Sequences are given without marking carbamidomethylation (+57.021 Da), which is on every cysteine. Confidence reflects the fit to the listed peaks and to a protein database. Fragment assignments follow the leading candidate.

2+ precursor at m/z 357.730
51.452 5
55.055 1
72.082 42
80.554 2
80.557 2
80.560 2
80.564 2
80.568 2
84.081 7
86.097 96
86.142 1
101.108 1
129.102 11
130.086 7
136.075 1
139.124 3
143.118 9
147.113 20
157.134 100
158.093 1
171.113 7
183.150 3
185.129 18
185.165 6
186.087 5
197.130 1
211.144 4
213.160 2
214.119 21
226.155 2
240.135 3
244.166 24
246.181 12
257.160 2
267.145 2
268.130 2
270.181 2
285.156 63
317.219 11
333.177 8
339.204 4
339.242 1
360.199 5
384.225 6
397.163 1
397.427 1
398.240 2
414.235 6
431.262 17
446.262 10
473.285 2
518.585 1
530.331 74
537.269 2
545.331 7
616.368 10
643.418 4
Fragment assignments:
147.113,y1
246.181,y2
317.219,y3
431.262,y4
530.331,y5
643.418,y6
185.129,b2
398.240,b4
129.102,y1-18
130.086,y1-17
414.235,y4-17
157.134,a2
143.118,AV-28 internal
158.093,NA-28 internal
171.113,AV internal
185.165,IV-28 internal
186.087,NA internal
213.160,IV internal
214.119,VN internal
285.156,VNA internal
384.225,VNAV internal
72.082,V immonium
84.081,K-17 immonium
86.097,L/I immonium
101.108,K immonium
Assignment: AIVNAVK [99%]
Mods: none; Chemical formula: C32H59N9O9; Monoisotopic mass: 713.4436 Da; Share of listed intensity explained: 82%; Residues the ladder does not order: none

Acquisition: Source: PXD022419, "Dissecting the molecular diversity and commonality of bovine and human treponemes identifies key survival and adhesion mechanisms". Recorded for this sample: organism: Treponema phagedenis; material: cell pellet. Peptides were produced with trypsin as the protease. Analysis was carried out on Q Exactive.